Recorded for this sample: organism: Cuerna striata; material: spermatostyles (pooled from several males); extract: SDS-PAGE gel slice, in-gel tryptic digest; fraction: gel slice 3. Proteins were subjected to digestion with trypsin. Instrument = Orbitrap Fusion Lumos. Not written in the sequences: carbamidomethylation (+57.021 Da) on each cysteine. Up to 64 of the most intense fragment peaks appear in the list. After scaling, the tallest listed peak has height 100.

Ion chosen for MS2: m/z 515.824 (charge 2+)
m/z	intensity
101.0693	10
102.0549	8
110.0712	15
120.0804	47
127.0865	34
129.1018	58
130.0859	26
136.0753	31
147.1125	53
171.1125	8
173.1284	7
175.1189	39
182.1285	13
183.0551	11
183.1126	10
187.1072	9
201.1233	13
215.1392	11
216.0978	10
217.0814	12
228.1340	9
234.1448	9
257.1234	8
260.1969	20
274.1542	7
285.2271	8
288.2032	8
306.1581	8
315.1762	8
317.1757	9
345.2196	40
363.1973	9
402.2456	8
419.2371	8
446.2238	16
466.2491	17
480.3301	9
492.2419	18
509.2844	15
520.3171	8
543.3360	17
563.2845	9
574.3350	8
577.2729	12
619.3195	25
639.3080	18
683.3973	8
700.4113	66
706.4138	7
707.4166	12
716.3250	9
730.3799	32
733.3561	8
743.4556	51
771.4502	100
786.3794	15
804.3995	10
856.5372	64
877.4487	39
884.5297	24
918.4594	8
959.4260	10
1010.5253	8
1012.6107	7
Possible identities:
  RLPLYGALK (almost certain)
Share of listed intensity explained: 41%; Cleavages seen: 4 of 8; Observed mass: 1029.633 Da
Identified fragments: 147.1125 -> y1, 260.1969 -> y2, 480.3301 -> b4, 700.4113 -> b6, 771.4502 -> b7, 884.5297 -> b8, 129.1018 -> y1-H2O, 130.0859 -> y1-NH3, 743.4556 -> a7, 856.5372 -> a8, 136.0753 -> Imm-Y